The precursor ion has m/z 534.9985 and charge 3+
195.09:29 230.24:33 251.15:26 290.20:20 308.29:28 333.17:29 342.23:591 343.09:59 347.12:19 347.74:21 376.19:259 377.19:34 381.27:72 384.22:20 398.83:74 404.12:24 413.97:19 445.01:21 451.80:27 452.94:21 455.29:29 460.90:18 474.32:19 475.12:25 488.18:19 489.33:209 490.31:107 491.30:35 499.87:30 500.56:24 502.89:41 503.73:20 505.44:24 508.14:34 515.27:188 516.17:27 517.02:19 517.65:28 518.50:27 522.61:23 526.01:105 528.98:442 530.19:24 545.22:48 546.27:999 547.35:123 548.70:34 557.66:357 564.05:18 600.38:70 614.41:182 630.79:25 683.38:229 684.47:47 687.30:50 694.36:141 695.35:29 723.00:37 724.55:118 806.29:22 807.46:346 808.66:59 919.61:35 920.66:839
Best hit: (tmt)-LMYGLLHGLK(tmt), probability 0.99
Precursor error: +0.2 ppm
Backbone bonds with an ion: 7 of 9
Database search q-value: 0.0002
Observed mass: 1601.974 Da
Residues whose order the peaks leave open: M2-G4
Interpreted peaks:
195.09 29 ?
230.24 33 ?
251.15 26 ?
290.20 20 ?
308.29 28 ?
333.17 29 ?
342.23 591 y4^2
343.09 59 ?
347.12 19 ?
347.74 21 ?
376.19 259 y1
377.19 34 y1 M+1
381.27 72 ?
384.22 20 ?
398.83 74 y5^2
404.12 24 ?
413.97 19 ?
445.01 21 ?
451.80 27 ?
452.94 21 ?
455.29 29 y6^2
460.90 18 ?
474.32 19 ?
475.12 25 ?
488.18 19 ?
489.33 209 y2
490.31 107 ?
491.30 35 ?
499.87 30 ?
500.56 24 ?
502.89 41 ?
503.73 20 ?
505.44 24 ?
508.14 34 ?
515.27 188 ?
516.17 27 ?
517.02 19 ?
517.65 28 ?
518.50 27 ?
522.61 23 ?
526.01 105 ?
528.98 442 parent-18^3
530.19 24 ?
545.22 48 ?
546.27 999 y3
547.35 123 y3 M+1
548.70 34 ?
557.66 357 b8^2
564.05 18 ?
600.38 70 ?
614.41 182 b9^2
630.79 25 y9^2
683.38 229 y4
684.47 47 y4 M+1
687.30 50 ?
694.36 141 b4
695.35 29 b4 M+1
723.00 37 ?
724.55 118 ?
806.29 22 ?
807.46 346 b5
808.66 59 b5 M+1
919.61 35 ?
920.66 839 b6

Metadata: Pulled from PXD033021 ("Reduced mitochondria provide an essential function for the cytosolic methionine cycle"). The sample under study is from Paratrimastix pyriformis. Sample conditions: material: cells; tmt channels: differential centrifugation subcellular fractions (LOPIT). Peptides were produced with trypsin as the protease. Precursors were fragmented using CID; instrument: Orbitrap Fusion. MS2 resolution: low (0.5 m/z tolerance).